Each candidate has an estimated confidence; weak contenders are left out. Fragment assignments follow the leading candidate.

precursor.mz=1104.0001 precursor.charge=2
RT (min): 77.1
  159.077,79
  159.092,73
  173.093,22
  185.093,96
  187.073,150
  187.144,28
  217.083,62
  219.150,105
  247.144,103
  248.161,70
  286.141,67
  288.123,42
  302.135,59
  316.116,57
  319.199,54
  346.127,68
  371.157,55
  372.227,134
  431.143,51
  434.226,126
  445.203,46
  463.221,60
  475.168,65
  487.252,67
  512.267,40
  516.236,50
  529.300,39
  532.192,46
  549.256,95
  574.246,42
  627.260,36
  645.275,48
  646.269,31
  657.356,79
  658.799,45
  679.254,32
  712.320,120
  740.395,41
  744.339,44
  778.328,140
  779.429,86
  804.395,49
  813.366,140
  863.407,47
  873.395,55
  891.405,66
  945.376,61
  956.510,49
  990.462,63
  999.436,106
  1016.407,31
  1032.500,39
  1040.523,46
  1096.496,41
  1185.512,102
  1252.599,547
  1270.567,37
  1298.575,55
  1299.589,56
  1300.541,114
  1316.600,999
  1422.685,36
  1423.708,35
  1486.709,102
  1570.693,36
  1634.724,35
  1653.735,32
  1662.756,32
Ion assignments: 372.227 -> y4 | 487.252 -> y5 | 657.356 -> y7 | 804.395 -> y8 | 990.462 -> y9 | 1316.600 -> y12 | 658.799 -> y12++ | 1486.709 -> y14 | 247.144 -> b2 | 463.221 -> b4 | 778.328 -> b7 | 891.405 -> b8 | 740.395 -> y8-CH4SO | 1040.523 -> y10-CH4SO | 1252.599 -> y12-CH4SO | 1298.575 -> y12-H2O | 1299.589 -> y12-NH3 | 445.203 -> b4-H2O | 574.246 -> b5-H2O | 873.395 -> b8-H2O | 219.150 -> a2 | 159.077 -> internal EG-CO | 187.073 -> internal EG | 217.083 -> internal TD | 286.141 -> internal GLD | 316.116 -> internal EEG | 346.127 -> internal TDE | 431.143 -> internal DEEG | 475.168 -> internal TDEE | 159.092 -> W immonium
What it could be:
#1 FVTDEEGIPDNWM(+15.99)GLDAGPK - high
PTMs: oxidation on M13
Theoretical neutral mass: 2205.9889 Da
Share of listed intensity explained: 62%
Backbone bonds with an ion: 10 of 19
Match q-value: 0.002
Species: Plasmodium falciparum
Residues whose order the peaks leave open: F1-V2, T3-D4, P9-N11, G14-L15, A17-K20

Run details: Source organism: Plasmodium falciparum 3D7. Conditions of this sample: strain: 3D7. Digested with trypsin. Mass spectrometer Q Exactive HF-X, fragmentation HCD.